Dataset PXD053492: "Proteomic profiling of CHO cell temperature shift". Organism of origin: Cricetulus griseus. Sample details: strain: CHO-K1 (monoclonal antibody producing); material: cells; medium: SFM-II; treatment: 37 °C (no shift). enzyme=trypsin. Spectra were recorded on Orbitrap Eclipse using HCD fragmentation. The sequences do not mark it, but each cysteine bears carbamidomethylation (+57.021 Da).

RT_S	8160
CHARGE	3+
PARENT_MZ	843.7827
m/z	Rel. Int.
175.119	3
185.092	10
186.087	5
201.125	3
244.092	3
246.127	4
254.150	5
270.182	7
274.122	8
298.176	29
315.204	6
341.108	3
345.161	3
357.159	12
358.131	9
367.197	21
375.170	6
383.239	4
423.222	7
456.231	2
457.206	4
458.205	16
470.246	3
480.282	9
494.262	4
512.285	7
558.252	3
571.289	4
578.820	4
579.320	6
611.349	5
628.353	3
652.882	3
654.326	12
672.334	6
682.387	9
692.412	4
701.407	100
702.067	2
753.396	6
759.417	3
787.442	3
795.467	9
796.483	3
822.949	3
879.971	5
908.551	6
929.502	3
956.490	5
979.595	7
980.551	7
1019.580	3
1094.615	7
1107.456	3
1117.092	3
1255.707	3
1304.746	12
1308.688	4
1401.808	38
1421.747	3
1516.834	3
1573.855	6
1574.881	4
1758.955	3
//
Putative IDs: {"[Acetyl]-AALCLTVNAGDPPLDALLAVEHVK": "confident"}
PTMs: acetylation on the N-terminus
Elemental formula: C112H185N29O35S
Calculated monoisotopic mass: 2528.3309 Da
Precursor error: -1.8 ppm
Backbone bonds with an ion: 19 of 23
Source protein: Bifunctional glutamate/proline--tRNA ligase (EPRS1, Q7SIA2)
Residues: 2-25
Species: Cricetulus griseus
Precursor neutral mass: 2528.326 Da
Order not fixed by the main ion series: A1-A2, P13-L14, H22-K24
Matched peaks: 383.239 -> y3+; 512.285 -> y4+; 611.349 -> y5+; 682.387 -> y6+; 795.467 -> y7+; 908.551 -> y8+; 979.595 -> y9+; 1094.615 -> y10+; 1304.746 -> y12+; 652.882 -> y12++; 1401.808 -> y13+; 701.407 -> y13++; 1516.834 -> y14+; 1573.855 -> y15+; 822.949 -> y16++; 879.971 -> y17++; 929.502 -> y18++; 185.092 -> b2+; 298.176 -> b3+; 458.205 -> b4+; 571.289 -> b5+; 672.334 -> b6+; 956.490 -> b9+; 654.326 -> b6-H2O+; 753.396 -> b7-H2O+; 270.182 -> a3+; 186.087 -> int(NA); 201.125 -> int(TV); 244.092 -> int(AGD); 246.127 -> int(LC-CO); 274.122 -> int(LC); 345.161 -> int(ALC); 357.159 -> int(CLT-H2O); 375.170 -> int(CLT); 423.222 -> int(DPPL); 494.262 -> int(PPLDA)